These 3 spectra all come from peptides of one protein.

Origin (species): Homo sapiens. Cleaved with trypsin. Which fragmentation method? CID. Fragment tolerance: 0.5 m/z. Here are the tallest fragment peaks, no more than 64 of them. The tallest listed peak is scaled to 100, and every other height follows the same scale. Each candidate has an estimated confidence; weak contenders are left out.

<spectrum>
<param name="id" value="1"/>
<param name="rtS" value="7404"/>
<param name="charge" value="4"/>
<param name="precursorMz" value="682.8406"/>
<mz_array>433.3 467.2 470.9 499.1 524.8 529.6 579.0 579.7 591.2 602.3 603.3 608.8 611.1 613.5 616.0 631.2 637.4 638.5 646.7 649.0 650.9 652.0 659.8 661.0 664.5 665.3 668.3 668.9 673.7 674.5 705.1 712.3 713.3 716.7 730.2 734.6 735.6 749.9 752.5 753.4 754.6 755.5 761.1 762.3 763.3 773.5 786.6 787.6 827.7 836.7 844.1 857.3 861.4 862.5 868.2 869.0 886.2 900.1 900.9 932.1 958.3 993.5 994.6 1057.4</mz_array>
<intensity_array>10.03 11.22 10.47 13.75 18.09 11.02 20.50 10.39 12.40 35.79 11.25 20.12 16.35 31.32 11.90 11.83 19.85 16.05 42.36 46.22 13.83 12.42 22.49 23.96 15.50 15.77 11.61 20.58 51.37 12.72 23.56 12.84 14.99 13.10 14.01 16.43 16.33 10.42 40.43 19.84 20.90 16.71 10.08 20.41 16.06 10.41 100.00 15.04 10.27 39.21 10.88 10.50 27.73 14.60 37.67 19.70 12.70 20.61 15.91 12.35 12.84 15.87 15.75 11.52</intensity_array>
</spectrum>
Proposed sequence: RFDFMGTCVYVLAQTCGTRPGLHR
Reliability: 0.99
Fragment assignments:
ion	m/z
b9^2+	529.6
y5	579.7
b10^2+	611.1
y11^2+	613.5
y12^2+	649.0
b13^2+	752.5
b6	754.6
y7 or y15^2+	836.7
y16^2+	886.2

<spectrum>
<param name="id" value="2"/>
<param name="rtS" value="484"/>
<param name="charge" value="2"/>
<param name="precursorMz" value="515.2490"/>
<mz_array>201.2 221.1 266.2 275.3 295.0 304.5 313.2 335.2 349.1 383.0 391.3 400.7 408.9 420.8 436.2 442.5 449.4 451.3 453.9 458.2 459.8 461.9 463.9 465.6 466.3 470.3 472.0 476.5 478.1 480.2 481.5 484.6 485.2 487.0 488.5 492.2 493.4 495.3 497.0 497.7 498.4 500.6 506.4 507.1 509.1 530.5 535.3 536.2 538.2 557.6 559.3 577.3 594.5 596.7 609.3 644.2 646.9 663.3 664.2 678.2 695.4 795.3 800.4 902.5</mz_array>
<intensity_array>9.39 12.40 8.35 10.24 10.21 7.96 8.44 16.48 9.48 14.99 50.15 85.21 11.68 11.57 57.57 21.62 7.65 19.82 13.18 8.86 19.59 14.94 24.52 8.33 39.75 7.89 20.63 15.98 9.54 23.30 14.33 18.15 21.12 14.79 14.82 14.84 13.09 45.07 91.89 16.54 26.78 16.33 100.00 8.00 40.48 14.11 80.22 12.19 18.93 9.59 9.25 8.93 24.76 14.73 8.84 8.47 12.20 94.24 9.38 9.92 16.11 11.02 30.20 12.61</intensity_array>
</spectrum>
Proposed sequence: GATHQVTC(+57.02)R
Reliability: 0.99
Fragment assignments:
ion	m/z
y2	335.2
y6^2+	400.7
y3	436.2
y7^2+	451.3
y8^2+	487.0
b5	495.3
precursor-18^2+	506.4
y4	535.3
y4 M+1	536.2
b6-17	577.3
y5	663.3
y5 M+1	664.2
b7	695.4
y6	800.4

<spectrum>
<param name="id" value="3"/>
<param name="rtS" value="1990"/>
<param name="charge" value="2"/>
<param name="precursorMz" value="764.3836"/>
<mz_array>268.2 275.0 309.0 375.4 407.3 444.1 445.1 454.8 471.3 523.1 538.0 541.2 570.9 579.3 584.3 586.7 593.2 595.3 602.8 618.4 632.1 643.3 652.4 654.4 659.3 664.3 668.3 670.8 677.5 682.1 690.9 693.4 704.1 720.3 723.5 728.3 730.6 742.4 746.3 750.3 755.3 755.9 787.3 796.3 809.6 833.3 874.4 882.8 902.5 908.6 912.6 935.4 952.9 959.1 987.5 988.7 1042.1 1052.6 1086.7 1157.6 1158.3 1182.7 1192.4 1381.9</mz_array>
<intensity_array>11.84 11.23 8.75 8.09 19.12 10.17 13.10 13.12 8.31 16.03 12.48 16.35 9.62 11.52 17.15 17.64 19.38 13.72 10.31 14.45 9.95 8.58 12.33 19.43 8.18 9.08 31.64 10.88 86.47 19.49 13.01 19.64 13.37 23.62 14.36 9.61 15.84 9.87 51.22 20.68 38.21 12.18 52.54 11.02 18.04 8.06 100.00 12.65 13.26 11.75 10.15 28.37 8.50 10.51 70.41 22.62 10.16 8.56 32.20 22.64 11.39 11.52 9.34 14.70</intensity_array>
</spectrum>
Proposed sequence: SSPVAVLSGHSC(+57.02)AQK
Reliability: 0.99
Fragment assignments:
ion	m/z
y2	275.0
b6	541.2
y11^2+	579.3
y5	593.2
b7	654.4
y13-18^2+	668.3
y13^2+	677.5
b8-18	723.5
y6	730.6
precursor-18^2+	755.3
y7	787.3
y8	874.4
b10	935.4
y9	987.5
y9 M+1	988.7
y10	1086.7
y11	1157.6
b12	1182.7

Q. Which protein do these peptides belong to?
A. IgGFc-binding protein (FCGBP, Q9Y6R7).